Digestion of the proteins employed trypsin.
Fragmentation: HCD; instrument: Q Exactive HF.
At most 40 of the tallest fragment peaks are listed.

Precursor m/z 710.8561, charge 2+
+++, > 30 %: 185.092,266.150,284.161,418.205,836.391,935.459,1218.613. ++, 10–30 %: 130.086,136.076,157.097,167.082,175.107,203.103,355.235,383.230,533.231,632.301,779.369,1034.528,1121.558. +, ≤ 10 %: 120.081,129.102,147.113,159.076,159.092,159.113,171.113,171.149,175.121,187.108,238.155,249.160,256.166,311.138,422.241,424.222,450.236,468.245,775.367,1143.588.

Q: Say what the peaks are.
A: y1+ 175.12; y4+ 418.21; y5+ 533.23; y6+ 632.30; y7+ 779.37; y8+ 836.39; y9+ 935.46; y10+ 1034.53; y11+ 1121.56; y12+ 1218.61; b2+ 203.10; b2-H2O+ 185.09; b5-H2O+ 468.25; a2+ 175.11; internal-VG-CO 129.10; internal-VG 157.10; internal-SV-CO 159.11; internal-SV 187.11; internal-VVG 256.17; internal-PSV-H2O 266.15; internal-PSV 284.16; internal-PSVV 383.23; immonium F 120.08

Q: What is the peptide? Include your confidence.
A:
* TTPSVVGFVDGGER - confident

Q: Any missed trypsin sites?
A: Missed sites: 0.